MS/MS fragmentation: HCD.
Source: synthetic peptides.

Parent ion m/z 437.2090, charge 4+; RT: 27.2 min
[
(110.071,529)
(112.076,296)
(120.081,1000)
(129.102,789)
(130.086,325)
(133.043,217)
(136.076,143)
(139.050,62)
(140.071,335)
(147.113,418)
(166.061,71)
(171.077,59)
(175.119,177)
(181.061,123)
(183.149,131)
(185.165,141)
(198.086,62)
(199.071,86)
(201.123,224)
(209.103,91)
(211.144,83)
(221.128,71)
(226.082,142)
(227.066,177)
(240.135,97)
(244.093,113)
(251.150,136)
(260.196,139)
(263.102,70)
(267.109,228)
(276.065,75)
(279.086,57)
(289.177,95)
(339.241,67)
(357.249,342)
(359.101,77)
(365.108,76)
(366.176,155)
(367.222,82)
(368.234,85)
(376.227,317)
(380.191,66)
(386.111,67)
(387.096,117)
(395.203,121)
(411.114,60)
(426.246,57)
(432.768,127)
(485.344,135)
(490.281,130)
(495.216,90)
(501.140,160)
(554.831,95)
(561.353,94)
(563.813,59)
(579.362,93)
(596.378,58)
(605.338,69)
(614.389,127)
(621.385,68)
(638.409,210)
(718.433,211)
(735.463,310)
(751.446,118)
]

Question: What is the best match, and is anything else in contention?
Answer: QDC[+57.0215]DTFDLHEKPLK (99%)

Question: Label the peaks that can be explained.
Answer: [(110.071, "imm H"), (120.081, "imm F"), (129.102, "y1-H2O"), (130.086, "y1-NH3"), (133.043, "imm C(cam)"), (147.113, "y1"), (183.149, "PL-CO internal"), (211.144, "PL internal"), (226.082, "b2-H2O"), (227.066, "b2-NH3"), (244.093, "b2"), (251.150, "y6+++"), (260.196, "y2"), (263.102, "FD internal"), (267.109, "HE internal"), (276.065, "DC[+57.0215] internal"), (339.241, "y3-H2O"), (357.249, "y3"), (366.176, "DLH internal"), (367.222, "y6-H2O++"), (376.227, "y6++"), (380.191, "LHE internal"), (386.111, "b3-H2O"), (387.096, "b3-NH3"), (395.203, "HEK internal"), (432.768, "y7++"), (485.344, "y4"), (490.281, "y8++"), (495.216, "DLHE internal"), (501.140, "b4-H2O"), (563.813, "y9++"), (596.378, "y5-H2O"), (605.338, "y10-H2O++"), (614.389, "y5"), (751.446, "y6")]

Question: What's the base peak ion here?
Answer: m/z 120.081 is labelled imm F, which refers to the immonium ion of phenylalanine.

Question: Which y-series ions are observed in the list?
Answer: y1, y2, y3, y4, y5, y6, y7, y8 and y9.

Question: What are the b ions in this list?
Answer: b2.